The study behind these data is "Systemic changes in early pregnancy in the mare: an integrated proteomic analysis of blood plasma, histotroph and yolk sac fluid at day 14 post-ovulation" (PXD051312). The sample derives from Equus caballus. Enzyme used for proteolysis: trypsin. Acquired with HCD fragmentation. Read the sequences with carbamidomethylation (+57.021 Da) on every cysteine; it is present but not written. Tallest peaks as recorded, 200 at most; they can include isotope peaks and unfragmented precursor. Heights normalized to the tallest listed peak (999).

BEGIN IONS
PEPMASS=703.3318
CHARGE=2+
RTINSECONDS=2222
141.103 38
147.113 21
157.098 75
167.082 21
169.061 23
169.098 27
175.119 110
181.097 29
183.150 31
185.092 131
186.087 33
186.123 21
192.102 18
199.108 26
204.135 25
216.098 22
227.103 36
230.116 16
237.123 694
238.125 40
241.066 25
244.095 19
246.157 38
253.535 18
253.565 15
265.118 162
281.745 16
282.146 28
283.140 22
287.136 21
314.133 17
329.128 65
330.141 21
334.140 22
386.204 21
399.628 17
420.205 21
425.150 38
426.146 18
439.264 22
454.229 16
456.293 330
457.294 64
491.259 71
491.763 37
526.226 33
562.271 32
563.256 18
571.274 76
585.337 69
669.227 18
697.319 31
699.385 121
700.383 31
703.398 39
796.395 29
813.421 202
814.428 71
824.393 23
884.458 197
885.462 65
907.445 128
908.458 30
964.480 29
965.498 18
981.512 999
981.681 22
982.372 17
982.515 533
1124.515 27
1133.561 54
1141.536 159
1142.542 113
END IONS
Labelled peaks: PA-CO internal 141.10, PA internal 169.10, y1+ 175.12, AN internal 186.09, EP-CO internal 199.11, NE-CO internal 216.10, EP internal 227.10, a2+ 237.12, a2+ M+1 238.13, NE internal 244.10, y2+ 246.16, b2+ 265.12, PAN internal 283.14, CPA internal 329.13, b3+ 425.15, y4-NH3+ 439.26, NEPI internal 454.23, y4+ 456.29, y4+ M+1 457.29, y9++ 491.26, y9++ M+1 491.76, PANNE internal 526.23, y10-H2O++ 562.27, y10++ 571.27, y5+ 585.34, y6+ 699.39, y6+ M+1 700.38, y7-NH3+ 796.40, y7+ 813.42, y7+ M+1 814.43, y8+ 884.46, y8+ M+1 885.46, y9-NH3+ 964.48, y9+ 981.51, y9+ M+1 982.52, y10-NH3+ 1124.52, y10+ 1141.54, y10+ M+1 1142.54
Putative peptide: TYCPANNEPIAR, probability 0.99
Theoretical neutral mass: 1404.6456 Da | Share of listed intensity explained: 81% | Protein's organism: Equus caballus | Observed mass: 1404.649 Da | Cleavage: one end was not made by the enzyme